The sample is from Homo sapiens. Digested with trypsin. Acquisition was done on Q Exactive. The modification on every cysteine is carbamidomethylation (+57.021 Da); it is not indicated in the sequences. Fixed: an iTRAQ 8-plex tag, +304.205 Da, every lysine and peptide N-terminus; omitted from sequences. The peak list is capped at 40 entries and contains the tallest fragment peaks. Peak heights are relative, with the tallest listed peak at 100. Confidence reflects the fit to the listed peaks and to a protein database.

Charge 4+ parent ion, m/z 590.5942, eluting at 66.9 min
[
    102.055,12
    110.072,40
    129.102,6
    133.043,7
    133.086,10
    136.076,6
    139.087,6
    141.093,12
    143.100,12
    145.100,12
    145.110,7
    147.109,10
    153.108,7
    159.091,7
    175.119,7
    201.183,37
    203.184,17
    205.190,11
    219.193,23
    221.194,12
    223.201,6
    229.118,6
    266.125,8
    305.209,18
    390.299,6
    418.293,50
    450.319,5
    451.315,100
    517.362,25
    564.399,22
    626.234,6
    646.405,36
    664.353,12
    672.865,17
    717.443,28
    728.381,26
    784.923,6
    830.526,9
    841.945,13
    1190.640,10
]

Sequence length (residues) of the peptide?
The peptide has 15 residues.

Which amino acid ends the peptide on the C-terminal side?
Lysine [K].

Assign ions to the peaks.
ion	m/z
y1	451.315
y2	564.399
b1	418.293
b2	517.362
b3	646.405
b4	717.443
b5	830.526
b8	1190.640
b9(2+)	664.353
b10(2+)	728.381
b11(2+)	784.923
b12(2+)	841.945
a1	390.299
int VE	229.118
int HQ	266.125
imm. E	102.055
imm. H	110.072
imm. C(cam)	133.043
intact tag	305.209

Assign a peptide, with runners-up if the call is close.
LVEALCAEHQINLIK [99%]

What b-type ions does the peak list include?
b1, b2, b3, b4, b5, b8, b9, b10, b11 and b12.